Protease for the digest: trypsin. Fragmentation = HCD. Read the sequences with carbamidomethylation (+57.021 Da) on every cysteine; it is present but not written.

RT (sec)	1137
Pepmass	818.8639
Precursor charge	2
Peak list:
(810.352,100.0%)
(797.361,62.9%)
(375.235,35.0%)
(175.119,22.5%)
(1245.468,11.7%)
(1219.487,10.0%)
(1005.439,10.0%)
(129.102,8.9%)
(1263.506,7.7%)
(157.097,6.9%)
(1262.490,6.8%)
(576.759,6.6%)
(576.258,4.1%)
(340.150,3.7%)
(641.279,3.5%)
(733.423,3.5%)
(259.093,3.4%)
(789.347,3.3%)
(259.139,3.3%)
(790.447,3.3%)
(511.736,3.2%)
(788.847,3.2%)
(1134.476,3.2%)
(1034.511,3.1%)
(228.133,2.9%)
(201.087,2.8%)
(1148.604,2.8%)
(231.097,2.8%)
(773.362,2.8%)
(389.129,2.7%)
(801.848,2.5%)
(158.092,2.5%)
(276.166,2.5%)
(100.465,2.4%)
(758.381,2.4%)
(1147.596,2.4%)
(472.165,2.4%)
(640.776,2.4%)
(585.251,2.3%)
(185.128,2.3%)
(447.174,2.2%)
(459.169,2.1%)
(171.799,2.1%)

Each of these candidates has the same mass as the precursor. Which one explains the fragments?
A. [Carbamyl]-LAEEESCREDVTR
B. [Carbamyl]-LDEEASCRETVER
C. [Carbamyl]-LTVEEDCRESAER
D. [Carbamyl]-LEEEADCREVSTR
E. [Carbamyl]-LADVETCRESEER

A: [Carbamyl]-LAEEESCREDVTR. b and y ions matched in the spectrum: 9 for A, 2 for B, 2 for C, 4 for D and 3 for E.

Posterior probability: 90%
Ions assigned: 129.102 (a1) | 157.097 (b1) | 158.092 (y1-NH3) | 175.119 (y1) | 201.087 (AE internal) | 228.133 (b2) | 231.097 (EE-CO internal) | 259.093 (EE internal) | 259.139 (y2-NH3) | 276.166 (y2) | 375.235 (y3) | 459.169 (AEEE internal) | 511.736 (y8²⁺) | 576.258 (y9²⁺) | 640.776 (y10²⁺) | 641.279 (y10²⁺ 13C) | 758.381 (y6-NH3) | 810.352 (precursor-NH3²⁺) | 1005.439 (y8-NH3) | 1134.476 (y9-NH3) | 1245.468 (b10-NH3) | 1262.490 (b10)